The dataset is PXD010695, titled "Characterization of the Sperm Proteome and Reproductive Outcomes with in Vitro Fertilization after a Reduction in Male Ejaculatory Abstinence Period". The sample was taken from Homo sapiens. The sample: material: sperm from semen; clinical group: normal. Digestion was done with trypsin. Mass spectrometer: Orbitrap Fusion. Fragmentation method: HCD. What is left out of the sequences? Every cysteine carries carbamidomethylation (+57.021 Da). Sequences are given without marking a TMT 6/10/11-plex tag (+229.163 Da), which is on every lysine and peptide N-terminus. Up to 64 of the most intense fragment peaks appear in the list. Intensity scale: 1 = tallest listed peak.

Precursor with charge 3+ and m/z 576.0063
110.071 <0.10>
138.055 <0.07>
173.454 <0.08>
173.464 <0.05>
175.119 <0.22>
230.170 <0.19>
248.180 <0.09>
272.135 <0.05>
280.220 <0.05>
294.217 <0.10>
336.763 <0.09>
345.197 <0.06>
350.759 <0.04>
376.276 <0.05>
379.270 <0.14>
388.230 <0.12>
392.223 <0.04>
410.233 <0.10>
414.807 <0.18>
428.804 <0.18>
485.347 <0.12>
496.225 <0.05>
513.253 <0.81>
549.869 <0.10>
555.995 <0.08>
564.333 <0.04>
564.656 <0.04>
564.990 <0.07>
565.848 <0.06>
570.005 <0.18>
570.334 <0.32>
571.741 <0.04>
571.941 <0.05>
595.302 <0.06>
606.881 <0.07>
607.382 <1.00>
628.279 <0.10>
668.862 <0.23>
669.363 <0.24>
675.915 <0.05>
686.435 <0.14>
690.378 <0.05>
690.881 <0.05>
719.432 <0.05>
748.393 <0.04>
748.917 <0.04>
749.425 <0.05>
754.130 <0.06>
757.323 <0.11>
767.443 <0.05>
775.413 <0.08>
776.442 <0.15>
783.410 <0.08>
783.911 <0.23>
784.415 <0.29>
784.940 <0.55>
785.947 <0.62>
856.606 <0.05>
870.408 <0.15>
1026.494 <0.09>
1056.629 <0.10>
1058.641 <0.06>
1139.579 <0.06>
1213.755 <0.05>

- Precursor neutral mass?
  Multiplying (m/z − 1.00728) by 3 gives a neutral mass of 1724.997 Da.

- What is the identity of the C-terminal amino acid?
  Arginine (R).

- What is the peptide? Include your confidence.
  KLGVIEDHSNR
Probability correct: 0.99

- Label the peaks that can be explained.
  110.071 Imm-H
175.119 y(1)
230.170 whole tag
272.135 y(2)-NH3
294.217 b(1) 2+
350.759 b(2) 2+
379.270 b(3) 2+
428.804 b(4) 2+
485.347 b(5) 2+
496.225 y(4)-NH3
513.253 y(4)
549.869 b(6) 2+
570.005 precursor-H2O 3+
570.334 precursor-NH3 3+
607.382 b(7) 2+
628.279 y(5)
675.915 b(8) 2+
719.432 b(9) 2+
757.323 y(6)
767.443 b(10)-H2O 2+
776.442 b(10) 2+
856.606 b(4)
870.408 y(7)
1026.494 y(9)
1139.579 y(10)
1213.755 b(7)